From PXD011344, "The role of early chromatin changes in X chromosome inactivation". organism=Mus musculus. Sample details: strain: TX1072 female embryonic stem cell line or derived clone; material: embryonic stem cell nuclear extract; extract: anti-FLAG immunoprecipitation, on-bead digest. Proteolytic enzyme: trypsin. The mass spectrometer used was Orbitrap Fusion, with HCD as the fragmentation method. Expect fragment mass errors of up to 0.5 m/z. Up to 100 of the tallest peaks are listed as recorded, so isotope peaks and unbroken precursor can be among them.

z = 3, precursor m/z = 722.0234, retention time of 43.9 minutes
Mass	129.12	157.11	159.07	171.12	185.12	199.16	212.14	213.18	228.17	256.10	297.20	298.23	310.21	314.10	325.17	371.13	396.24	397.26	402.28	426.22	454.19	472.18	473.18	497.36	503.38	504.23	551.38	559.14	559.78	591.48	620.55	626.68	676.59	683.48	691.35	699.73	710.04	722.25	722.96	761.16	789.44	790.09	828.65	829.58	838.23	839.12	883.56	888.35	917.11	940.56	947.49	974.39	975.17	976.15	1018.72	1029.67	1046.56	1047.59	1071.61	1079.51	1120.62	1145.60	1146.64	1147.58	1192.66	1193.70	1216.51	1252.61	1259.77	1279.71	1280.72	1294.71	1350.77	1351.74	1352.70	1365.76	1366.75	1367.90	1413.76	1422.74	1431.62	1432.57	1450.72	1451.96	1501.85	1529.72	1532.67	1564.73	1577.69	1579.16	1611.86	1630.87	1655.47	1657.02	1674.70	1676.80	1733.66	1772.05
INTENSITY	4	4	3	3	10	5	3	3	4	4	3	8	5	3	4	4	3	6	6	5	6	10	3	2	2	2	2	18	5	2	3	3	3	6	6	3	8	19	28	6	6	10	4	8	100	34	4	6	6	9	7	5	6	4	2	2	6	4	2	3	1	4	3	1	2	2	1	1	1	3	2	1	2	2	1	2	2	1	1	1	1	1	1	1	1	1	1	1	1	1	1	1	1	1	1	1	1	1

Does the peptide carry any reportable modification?
The answer is no.

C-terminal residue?
K = lysine.

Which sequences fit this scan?
1. ESDGTPGGLASLENERQIYK | near certain

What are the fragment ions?
129.12 y(1)-H2O, 199.16 b(2)-H2O, 212.14 y(3)++, 310.21 y(2), 314.10 b(3)-H2O, 371.13 b(4)-H2O, 472.18 b(5)-H2O, 473.18 b(5)-H2O isotope, 559.14 y(15)+++ or a(6), 761.16 y(13)++, 789.44 y(14)++, 838.23 y(15)++, 917.11 y(17)++, 974.39 y(18)++, 1079.51 y(8), 1192.66 y(9), 1193.70 y(9) isotope, 1279.71 y(10), 1280.72 y(10) isotope, 1350.77 y(11), 1351.74 y(11) isotope

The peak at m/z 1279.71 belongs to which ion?
What appears at m/z 1279.71 is y(10), namely the last 10 residues (SLENERQIYK), charge 1+.

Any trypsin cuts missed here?
Missed cleavage count: 1; located after R16.

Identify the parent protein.
Sorbin and SH3 domain-containing protein 1 (Sorbs1, Q62417), residues 431 to 450.